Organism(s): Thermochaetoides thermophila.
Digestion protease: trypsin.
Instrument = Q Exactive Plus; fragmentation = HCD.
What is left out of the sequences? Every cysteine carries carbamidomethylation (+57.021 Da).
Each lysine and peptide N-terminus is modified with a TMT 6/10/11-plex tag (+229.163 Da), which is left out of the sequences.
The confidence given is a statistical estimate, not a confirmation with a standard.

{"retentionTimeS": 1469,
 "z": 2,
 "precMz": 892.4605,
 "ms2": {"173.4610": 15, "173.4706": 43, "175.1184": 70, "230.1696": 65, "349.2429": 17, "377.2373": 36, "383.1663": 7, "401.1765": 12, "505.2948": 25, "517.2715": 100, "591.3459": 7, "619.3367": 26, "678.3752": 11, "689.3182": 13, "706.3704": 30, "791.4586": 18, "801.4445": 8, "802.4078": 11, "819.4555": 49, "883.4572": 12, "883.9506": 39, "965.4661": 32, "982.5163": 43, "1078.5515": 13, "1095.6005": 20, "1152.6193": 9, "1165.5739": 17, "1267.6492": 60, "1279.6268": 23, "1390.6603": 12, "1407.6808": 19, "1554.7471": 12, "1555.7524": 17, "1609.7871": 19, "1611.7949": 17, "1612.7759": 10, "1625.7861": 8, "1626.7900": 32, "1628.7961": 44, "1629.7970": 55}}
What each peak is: y1 (175.1184) | y4 (517.2715) | y6 (689.3182) | y7 (802.4078) | y8 (965.4661) | y9 (1078.5515) | y10 (1165.5739) | y11 (1279.6268) | y12 (1407.6808) | b1 (377.2373) | b2 (505.2948) | b3 (619.3367) | b4 (706.3704) | b5 (819.4555) | b6 (982.5163) | b7 (1095.6005) | b8 (1152.6193) | b9 (1267.6492) | b12 (1609.7871) | y3-NH3 (401.1765) | y12-NH3 (1390.6603) | b5-H2O (801.4445) | a1 (349.2429) | a3 (591.3459) | a4 (678.3752) | a5 (791.4586) | parent-H2O 2+ (883.4572) | parent-NH3 2+ (883.9506) | tag ion (230.1696)
Candidates:
  FQNSIYLGDVQDR, probability 99%
PTMs: only the fixed ones
Theoretical neutral mass: 1782.9104 Da
Mass error: -2.2 ppm
Matched intensity: 76%
Bond coverage: 10 of 12
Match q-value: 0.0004
Taxon: Chaetomium thermophilum
Precursor neutral mass: 1782.906 Da
Residues the ladder does not order: V10-D12